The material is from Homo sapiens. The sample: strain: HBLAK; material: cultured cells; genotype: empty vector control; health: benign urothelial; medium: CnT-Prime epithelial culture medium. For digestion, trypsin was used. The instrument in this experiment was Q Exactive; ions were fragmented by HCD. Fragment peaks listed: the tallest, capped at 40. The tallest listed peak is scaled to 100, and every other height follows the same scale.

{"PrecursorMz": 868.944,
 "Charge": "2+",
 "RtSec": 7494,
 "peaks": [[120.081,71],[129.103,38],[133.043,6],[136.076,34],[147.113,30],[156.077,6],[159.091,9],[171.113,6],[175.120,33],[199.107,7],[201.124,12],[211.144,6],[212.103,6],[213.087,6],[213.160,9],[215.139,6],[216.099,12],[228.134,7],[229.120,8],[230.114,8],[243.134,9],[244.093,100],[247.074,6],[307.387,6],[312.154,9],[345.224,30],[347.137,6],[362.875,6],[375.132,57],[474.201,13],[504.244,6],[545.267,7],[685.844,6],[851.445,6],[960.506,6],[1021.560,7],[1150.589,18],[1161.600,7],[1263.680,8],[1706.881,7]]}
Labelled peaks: y1 +K (147.113), y7 (851.445), y9 +AV (1021.560), y10 +E (1150.589), y11 +I (1263.680), b2 +(cam)-AD (244.093), b3 +M (375.132), b4 +V (474.201), y1-H2O (129.103), a2 (216.099), a3 (347.137), internal-AV (171.113), internal-LS (201.124), internal-VI (213.160), internal-IE-CO (215.139), internal-DL (229.120), internal-IE (243.134), internal-DM (247.074), imm. F (120.081)
What it could be: {"(cam)-ADMVIEAVFEDLSLK": "moderate"}